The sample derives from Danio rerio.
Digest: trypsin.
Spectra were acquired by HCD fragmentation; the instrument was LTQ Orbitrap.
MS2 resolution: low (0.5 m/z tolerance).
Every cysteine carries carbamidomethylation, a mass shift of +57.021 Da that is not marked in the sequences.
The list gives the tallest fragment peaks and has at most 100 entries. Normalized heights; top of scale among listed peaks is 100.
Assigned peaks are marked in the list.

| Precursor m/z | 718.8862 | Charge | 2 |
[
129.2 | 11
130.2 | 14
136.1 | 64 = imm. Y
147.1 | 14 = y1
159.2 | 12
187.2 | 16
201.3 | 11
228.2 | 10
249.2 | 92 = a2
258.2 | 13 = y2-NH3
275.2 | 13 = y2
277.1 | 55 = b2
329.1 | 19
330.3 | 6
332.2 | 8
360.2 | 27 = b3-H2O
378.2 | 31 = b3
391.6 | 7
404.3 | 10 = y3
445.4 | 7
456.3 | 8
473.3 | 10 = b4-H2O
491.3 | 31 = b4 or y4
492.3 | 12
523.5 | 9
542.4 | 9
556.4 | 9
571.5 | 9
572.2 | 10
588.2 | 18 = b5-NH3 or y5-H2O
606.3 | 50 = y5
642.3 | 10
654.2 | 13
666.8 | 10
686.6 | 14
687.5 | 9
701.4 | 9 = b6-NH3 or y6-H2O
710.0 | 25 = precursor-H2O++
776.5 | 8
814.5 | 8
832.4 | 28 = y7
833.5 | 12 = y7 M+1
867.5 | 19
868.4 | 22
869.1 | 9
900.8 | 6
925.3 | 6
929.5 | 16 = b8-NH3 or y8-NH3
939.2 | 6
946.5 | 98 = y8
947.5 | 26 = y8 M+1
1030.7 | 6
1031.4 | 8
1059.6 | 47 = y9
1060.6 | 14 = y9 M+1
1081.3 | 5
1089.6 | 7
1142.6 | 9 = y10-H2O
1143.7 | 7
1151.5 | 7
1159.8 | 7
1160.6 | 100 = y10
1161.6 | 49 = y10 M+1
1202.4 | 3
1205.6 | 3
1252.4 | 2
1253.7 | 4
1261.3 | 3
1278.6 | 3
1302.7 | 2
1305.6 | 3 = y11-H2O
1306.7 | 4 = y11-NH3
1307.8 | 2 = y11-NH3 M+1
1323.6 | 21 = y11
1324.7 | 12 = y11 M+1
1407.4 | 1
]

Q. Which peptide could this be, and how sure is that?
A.
  IYTLNLLDSEQK [secure]

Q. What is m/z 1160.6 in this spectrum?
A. The ion y10 accounts for m/z 1160.6: the last 10 residues (TLNLLDSEQK), charge 1+.